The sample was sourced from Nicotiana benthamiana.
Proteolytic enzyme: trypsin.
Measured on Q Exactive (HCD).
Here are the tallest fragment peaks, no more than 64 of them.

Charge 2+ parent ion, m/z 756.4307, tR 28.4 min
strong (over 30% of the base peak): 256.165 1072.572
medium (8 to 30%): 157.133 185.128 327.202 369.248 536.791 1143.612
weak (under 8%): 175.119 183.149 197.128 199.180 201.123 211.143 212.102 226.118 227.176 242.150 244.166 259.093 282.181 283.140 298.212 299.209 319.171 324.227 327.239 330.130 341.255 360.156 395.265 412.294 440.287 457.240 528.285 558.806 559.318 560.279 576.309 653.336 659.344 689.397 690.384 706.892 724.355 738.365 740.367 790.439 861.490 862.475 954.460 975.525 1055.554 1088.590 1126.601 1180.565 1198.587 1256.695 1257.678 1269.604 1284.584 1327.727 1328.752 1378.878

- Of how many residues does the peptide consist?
  The peptide is 16 residues long.

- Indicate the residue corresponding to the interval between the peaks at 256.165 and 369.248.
  The spacing comes out at 113.083. That corresponds to leucine or isoleucine (L/I), residue mass 113.084.

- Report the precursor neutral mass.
  1510.847 Da, the result of (m/z minus 1.00728) times 2.

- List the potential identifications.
  AIALAPNATISAVGSR, probability 99%

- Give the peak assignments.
  y11 (1072.572); b3 (256.165); y12 (1143.612); b2 (185.128); y11²⁺ (536.791); b4 (369.248); a2 (157.133); y1 (175.119); a4 (341.255); y6 (576.309); y8 (790.439); y10 (975.525); internal PN (212.102); y13 (1256.695); y7 (689.397); a5 (412.294); y14 (1327.727); y11-NH3 (1055.554); y3 (319.171); internal APN (283.140); internal LAP (282.181); b5 (440.287); internal IS (201.123); internal IAL (298.212)

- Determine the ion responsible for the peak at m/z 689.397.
  mz=689.397; ion=y7; description=the last 7 residues (ISAVGSR), charge 1+

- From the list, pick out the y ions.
  y1, y3, y6, y7, y8, y10, y11, y12, y13 and y14.

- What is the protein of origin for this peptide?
  Oxidoreductase At4g09670 (LOC107793596, A0A1S4A4C6, Nicotiana tabacum), residues 24 to 39.

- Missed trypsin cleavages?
  It has none.